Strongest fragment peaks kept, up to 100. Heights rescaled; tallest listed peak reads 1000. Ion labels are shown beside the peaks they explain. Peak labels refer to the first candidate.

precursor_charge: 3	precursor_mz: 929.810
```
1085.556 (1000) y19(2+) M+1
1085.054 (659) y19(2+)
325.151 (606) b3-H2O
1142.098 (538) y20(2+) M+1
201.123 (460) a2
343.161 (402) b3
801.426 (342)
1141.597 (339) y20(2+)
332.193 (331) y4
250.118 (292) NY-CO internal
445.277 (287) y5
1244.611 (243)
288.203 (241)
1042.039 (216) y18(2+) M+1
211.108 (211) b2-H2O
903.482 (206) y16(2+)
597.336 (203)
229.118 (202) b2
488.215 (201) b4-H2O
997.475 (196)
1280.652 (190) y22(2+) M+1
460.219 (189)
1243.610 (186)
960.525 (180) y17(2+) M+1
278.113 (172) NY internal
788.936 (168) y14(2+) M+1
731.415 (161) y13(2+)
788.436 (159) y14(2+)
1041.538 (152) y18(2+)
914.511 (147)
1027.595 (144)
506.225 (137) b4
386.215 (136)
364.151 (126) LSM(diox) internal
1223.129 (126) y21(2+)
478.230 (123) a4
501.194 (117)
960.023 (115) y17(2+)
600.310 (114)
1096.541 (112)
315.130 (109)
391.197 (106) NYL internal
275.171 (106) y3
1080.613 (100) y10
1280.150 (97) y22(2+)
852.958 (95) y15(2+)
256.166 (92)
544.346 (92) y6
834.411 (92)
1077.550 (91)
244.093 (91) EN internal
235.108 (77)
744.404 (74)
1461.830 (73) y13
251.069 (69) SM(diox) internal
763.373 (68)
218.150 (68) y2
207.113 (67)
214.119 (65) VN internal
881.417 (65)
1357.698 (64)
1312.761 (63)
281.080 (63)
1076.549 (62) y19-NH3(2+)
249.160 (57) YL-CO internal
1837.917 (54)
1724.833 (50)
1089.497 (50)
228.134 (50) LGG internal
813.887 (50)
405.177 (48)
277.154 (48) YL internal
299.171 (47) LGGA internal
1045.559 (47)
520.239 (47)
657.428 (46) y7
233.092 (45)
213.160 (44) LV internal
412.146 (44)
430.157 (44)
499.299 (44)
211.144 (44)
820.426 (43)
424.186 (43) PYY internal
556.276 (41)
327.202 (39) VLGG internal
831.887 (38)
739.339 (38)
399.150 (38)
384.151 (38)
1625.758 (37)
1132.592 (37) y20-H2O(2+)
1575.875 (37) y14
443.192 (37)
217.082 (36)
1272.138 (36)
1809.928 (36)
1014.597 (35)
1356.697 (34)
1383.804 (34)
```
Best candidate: EVNYLSM(diox)LTENPQRPYYLVLGGAK
Probability correct: 90%
Competing matches: n/a
Chemical formula: C125H195N31O39S; Theoretical neutral mass: 2786.3949 Da; Share of listed intensity explained: 68%; Backbone bonds with an ion: 17 of 23; Source protein: Phosphoglycerate kinase (pgk, B5Y8I0); Location: 175-198

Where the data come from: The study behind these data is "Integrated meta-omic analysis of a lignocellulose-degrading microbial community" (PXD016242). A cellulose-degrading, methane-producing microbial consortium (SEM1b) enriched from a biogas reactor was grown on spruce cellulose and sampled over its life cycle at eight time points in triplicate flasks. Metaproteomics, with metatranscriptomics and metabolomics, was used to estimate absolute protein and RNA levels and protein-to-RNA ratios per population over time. Sample details: organism: SEM1b microbial consortium (Ruminiclostridium thermocellum, Coprothermobacter proteolyticus, Methanothermobacter thermautotrophicus and others); material: cells from culture; medium: spruce cellulose medium; time: 23 h. Digestion protease: trypsin. The measurements used Q Exactive as the mass spectrometer and HCD for fragmentation.